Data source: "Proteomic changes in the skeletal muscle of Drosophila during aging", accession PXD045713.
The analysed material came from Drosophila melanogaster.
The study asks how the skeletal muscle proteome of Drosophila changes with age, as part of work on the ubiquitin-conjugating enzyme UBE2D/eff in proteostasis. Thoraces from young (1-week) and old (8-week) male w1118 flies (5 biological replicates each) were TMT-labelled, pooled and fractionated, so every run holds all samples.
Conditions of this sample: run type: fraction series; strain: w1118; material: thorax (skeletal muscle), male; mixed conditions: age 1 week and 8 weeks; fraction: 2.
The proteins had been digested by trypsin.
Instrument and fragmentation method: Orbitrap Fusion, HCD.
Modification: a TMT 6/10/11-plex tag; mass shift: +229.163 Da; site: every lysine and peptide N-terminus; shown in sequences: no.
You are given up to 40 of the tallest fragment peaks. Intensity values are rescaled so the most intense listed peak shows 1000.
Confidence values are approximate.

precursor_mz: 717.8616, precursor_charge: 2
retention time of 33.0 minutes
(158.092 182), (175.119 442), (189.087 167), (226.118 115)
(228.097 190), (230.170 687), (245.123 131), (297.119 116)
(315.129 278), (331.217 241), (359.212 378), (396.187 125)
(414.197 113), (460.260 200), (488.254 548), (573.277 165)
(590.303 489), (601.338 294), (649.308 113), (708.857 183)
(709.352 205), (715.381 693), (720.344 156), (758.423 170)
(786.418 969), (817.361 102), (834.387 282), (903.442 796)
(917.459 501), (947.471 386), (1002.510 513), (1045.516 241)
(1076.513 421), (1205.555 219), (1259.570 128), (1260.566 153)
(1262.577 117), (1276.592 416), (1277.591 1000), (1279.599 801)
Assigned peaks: 786.42 b5, 715.38 b4, 230.17 whole tag, 488.25 b2, 917.46 b6, 175.12 y1, 1076.51 y9, 947.47 y8, 359.21 b1, 601.34 b3, 834.39 y7, 1045.52 b7, 331.22 a1, 709.35 precursor-17^2, 460.26 a2, 708.86 precursor-18^2, 158.09 y1-17, 758.42 a5, 720.34 y6, 245.12 y2-17, 649.31 y5, 817.36 y7-17
Likeliest peptide: EELNAMQQSR [99%]
Calculated mass: 1433.7136 Da
Share of listed intensity explained: 56%
From protein: JNK-interacting protein 3 (syd, Q9GQF1)